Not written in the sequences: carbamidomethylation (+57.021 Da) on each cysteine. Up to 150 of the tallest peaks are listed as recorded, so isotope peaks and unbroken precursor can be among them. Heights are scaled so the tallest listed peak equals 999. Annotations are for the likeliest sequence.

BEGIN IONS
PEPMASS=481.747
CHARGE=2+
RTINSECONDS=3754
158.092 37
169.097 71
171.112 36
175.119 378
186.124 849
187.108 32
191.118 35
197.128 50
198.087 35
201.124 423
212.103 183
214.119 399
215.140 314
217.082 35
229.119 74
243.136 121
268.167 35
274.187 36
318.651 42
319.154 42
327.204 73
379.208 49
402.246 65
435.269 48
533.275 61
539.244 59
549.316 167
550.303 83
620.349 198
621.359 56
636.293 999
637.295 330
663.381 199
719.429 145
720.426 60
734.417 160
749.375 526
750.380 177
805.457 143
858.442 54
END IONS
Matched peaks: {"158.09": "y_1-NH3+", "175.12": "y_1+", "186.12": "a_2+", "214.12": "b_2+", "318.65": "y_5++", "327.20": "b_3+", "379.21": "y_3+", "539.24": "y_4+", "636.29": "y_5+", "637.30": "y_5+ isotope", "749.38": "y_6+", "750.38": "y_6+ isotope"}
Candidate: NVLPCGFR
Certainty: firm
Runners-up: nothing close
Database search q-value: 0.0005
From protein: RL32, ribosomal protein 32 60S large ribosomal subunit (RL32, B8C9W9)
Measured neutral mass: 961.479 Da

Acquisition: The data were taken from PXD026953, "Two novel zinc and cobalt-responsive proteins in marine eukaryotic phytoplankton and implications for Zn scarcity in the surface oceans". Conditions of this sample: organism: Thalassiosira pseudonana; strain: CCMP1335; material: whole cells; treatment: cobalt added (no zinc); time: log phase; medium: EDTA-buffered trace metal seawater medium. For digestion, trypsin was used. Run on Q Exactive.